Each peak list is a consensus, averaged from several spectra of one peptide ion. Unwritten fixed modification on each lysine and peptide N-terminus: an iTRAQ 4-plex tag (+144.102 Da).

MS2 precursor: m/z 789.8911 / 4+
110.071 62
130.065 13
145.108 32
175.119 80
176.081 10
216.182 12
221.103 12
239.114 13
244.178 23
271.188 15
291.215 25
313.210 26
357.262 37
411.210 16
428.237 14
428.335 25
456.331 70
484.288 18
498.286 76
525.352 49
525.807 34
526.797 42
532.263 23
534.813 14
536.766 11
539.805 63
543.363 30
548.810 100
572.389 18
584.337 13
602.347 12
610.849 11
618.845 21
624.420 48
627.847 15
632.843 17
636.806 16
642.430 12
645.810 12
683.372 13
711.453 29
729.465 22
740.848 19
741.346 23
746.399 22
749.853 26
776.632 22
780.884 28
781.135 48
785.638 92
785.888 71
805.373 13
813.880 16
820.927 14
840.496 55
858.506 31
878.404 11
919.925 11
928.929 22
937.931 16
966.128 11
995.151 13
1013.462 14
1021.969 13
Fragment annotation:
- y1 +R, 175.119
- y4 +RDR, 602.347
- y11²⁺, 645.810
- y16²⁺, 937.931
- b1 +V, 244.178
- b2 +L, 357.262
- b3 +V, 456.331
- b4 +S, 543.363
- b5 +V, 642.430
- b6 +S, 729.465
- b7 +E, 858.506
- b8²⁺ +H, 498.286
- b9²⁺ +T, 548.810
- b13²⁺, 820.927
- y2-H2O, 313.210
- y3-H2O, 428.237
- y4-H2O, 584.337
- y9-H2O²⁺, 536.766
- y11-H2O²⁺, 636.806
- y13-H2O²⁺, 749.853
- y14-H2O²⁺, 813.880
- y15-H2O²⁺, 878.404
- y16-H2O²⁺, 928.929
- y17-H2O²⁺, 1021.969
- b4-H2O, 525.352
- b5-H2O, 624.420
- b6-H2O, 711.453
- b7-H2O, 840.496
- b9-H2O²⁺, 539.805
- b10-H2O²⁺, 632.843
- b11-H2O²⁺, 683.372
- a1, 216.182
- a3, 428.335
- prec-NH3⁴⁺, 785.638
- internal HT-H2O, 221.103
- internal HT, 239.114
- immonium H, 110.071
- cleaved tag, 145.108
- prec-NH3⁴⁺ M+1, 785.888
Peptide call: VLVSVSEHTWTEQPEAESSQADRDRR
Estimated confidence: 99%
Mods: only the fixed ones; Chemical formula: C129[13C]3H210N41[15N]O48; Monoisotopic mass: 3155.5354 Da; Share of listed intensity explained: 72%; Stretches of unproven order: T11-Q13, P14-E15, A16-D22, R23-R25

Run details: The sample was obtained from Plasmodium falciparum. The experiment used HCD for fragmentation.